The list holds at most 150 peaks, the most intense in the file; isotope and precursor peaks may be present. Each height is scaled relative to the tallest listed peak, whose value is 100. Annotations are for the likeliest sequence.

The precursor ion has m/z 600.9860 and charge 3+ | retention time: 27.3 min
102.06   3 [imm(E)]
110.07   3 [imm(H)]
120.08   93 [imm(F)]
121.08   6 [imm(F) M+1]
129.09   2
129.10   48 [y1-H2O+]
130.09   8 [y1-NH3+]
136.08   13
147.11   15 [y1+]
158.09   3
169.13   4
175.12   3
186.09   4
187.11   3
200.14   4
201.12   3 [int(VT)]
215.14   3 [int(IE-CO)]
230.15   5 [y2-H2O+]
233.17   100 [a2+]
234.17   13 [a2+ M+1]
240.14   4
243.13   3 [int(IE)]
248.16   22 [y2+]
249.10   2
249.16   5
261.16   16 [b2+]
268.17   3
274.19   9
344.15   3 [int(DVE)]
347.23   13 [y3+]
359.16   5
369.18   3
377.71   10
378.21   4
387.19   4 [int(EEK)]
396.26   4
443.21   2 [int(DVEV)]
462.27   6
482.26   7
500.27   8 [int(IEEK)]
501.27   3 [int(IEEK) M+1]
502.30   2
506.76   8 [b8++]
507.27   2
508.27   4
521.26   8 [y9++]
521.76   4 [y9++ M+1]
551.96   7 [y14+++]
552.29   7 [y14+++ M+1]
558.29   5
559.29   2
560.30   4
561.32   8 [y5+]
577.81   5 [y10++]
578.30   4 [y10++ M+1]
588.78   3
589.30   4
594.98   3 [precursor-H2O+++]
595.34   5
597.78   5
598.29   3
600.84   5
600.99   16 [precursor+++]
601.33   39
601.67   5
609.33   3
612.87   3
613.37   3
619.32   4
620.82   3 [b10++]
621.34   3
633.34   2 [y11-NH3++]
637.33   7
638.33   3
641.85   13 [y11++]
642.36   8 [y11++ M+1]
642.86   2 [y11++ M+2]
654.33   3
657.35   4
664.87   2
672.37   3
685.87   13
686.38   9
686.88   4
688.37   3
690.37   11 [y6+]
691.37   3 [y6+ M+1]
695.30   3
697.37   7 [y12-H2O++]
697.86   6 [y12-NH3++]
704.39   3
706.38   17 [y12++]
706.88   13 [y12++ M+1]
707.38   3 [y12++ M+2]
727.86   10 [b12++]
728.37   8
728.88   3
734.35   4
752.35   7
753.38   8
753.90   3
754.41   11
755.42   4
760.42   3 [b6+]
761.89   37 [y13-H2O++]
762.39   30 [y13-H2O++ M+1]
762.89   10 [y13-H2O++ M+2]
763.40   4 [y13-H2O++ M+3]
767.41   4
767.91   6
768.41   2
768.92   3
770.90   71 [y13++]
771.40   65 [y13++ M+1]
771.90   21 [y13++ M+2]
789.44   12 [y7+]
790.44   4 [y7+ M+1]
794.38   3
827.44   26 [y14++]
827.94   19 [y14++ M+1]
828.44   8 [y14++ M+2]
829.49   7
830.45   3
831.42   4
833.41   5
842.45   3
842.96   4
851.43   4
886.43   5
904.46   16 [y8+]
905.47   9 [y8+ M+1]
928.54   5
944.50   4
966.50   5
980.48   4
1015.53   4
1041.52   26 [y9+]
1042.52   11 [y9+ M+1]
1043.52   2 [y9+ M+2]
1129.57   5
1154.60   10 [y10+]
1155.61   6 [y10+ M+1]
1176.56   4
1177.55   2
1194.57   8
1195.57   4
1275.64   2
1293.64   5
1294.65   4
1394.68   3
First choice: FIEEKLHDVEVDVTK [confident, 99%]
Mods: none; Theoretical neutral mass: 1799.9305 Da; Precursor mass error: +3.1 ppm; Explained intensity: 69%; Bond coverage: 13 of 14; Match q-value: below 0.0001; Source protein: Uncharacterized protein (Celly_1185, F0RG47); Residues: 44-58; Protein's organism: Cellulophaga lytica; Measured neutral mass: 1799.936 Da

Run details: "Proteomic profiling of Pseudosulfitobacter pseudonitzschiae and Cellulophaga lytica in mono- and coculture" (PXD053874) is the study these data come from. The study's record names Cellulophaga lytica and Pseudosulfitobacter pseudonitzschiae. The study examines how coculture on agar affects the proteomes of the marine bacteria Pseudosulfitobacter pseudonitzschiae SW and Cellulophaga lytica PlyA2, which interact through microbial hitchhiking. Monocultures of each strain and cocultures were grown on rich marine agar, with four biological replicate plates per condition, and analysed by label-free shotgun proteomics. Sample conditions: material: cells from agar colonies; medium: RMAR agar (1.2% agar). The protein sample was treated with trypsin for digestion. Instrument: Orbitrap Exploris 480 (fragmentation by HCD).